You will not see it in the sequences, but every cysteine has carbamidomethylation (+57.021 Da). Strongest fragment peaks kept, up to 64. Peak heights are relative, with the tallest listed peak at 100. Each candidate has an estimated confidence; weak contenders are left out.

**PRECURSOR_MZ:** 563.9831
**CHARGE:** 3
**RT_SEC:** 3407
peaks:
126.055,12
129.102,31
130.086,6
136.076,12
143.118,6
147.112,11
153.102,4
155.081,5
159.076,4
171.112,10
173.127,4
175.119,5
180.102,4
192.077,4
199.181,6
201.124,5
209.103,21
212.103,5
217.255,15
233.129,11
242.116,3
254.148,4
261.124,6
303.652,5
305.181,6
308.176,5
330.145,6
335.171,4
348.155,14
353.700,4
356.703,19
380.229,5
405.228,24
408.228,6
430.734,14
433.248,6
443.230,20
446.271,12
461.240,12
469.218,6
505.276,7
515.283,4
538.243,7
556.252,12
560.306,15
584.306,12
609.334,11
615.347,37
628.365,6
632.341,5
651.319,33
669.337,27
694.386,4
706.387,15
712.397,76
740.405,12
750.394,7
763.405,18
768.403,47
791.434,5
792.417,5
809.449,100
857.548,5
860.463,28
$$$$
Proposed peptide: AHPYSIVIPPPNVTGK (prob. 99%)
Modifications: none | Molecular formula: C79H124N20O21 | Theoretical neutral mass: 1688.9250 Da | Precursor error: +1.5 ppm | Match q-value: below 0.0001 | Protein: Valine--tRNA ligase (valS, A0AAX1K2X7) | Residues: 36-51 | Species: Streptococcus mutans | Order not shown by the fragments: A1-H2, P3-Y4, P11-V13, T14-G15
Peak assignments:
- y_1-H2O, 129.102
- y_1-NH3, 130.086
- immonium Y, 136.076
- y_1, 147.112
- int(TG), 159.076
- int(SI-CO), 173.127
- int(SI), 201.124
- b_2, 209.103
- int(PN), 212.103
- int(PY-CO), 233.129
- int(PY), 261.124
- y_3, 305.181
- y_6++, 308.176
- int(PYS-H2O), 330.145
- b_6++, 335.171
- int(PYS), 348.155
- y_7++, 356.703
- y_8++, 405.228
- int(PYSI), 461.240
- b_4, 469.218
- int(PPPNV), 505.276
- b_5-H2O, 538.243
- b_5, 556.252
- int(PYSIV), 560.306
- y_6, 615.347
- b_6-H2O, 651.319
- b_6, 669.337
- y_7-H2O, 694.386
- y_7, 712.397
- a_7, 740.405
- b_7-H2O, 750.394
- b_15-H2O++, 763.405
- b_7, 768.403
- y_8-H2O, 791.434
- y_8-NH3, 792.417
- y_8, 809.449

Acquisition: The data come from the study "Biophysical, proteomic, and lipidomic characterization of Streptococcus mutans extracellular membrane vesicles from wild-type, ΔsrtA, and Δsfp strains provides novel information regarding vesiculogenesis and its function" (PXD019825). Sample source (organism): Streptococcus mutans serotype C. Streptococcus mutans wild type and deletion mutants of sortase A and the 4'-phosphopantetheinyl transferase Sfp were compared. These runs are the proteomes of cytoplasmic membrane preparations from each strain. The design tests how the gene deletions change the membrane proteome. Conditions of this sample: material: cytoplasmic membrane; medium: Terleckyj defined medium; genotype: sfp deletion. The enzyme used for digestion was trypsin. Acquired on Q Exactive HF.